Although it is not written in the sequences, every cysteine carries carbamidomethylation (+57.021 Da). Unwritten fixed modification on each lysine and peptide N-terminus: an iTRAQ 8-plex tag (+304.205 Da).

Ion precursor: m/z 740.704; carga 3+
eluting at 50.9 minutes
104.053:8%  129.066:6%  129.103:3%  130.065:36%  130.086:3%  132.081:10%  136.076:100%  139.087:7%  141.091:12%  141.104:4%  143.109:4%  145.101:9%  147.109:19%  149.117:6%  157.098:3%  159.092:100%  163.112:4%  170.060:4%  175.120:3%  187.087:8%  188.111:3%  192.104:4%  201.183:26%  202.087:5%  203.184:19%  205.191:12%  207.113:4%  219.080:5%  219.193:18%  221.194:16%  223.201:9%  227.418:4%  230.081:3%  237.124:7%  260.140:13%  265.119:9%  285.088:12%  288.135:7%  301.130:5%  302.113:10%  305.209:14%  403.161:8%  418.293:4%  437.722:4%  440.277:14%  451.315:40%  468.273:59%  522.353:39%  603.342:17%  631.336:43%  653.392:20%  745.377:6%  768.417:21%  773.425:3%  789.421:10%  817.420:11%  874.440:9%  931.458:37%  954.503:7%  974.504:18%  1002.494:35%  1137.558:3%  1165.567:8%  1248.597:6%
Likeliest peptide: YYWGGAYTWDMAK
Confidence in the match: 99%
Modifications: only the fixed ones | Chemical formula: C92[13C]14H146N22[15N]2O26S | Monoisotopic mass: 2219.0971 Da | Source protein: Fibrinogen beta chain (FGB, A0A452ENA3) | Location: 449-461
Peak identities: 104.053 -> M immonium | 129.066 -> internal GA | 136.076 -> Y immonium | 159.092 -> W immonium | 237.124 -> internal YT-CO | 260.140 -> internal TW-CO | 265.119 -> internal YT | 288.135 -> internal TW | 301.130 -> internal WGG | 302.113 -> internal WD | 305.209 -> intact tag | 403.161 -> internal TWD | 440.277 -> a(1) | 451.315 -> y(1) | 468.273 -> b(1) | 522.353 -> y(2) | 603.342 -> a(2) | 631.336 -> b(2) | 653.392 -> y(3) | 768.417 -> y(4) | 789.421 -> a(3) | 817.420 -> b(3) | 874.440 -> b(4) | 931.458 -> b(5) | 954.503 -> y(5) | 974.504 -> a(6) | 1002.494 -> b(6) | 1137.558 -> a(7) | 1165.567 -> b(7) | 1248.597 -> b(8)-H2O

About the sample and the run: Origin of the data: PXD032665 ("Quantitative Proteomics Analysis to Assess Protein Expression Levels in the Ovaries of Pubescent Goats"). Material from Capra hircus was analysed. Sample details: strain: Anhui white goat; material: ovary; itraq mix: prepubertal and pubertal ovaries. Digested with trypsin. Instrument | Q Exactive HF.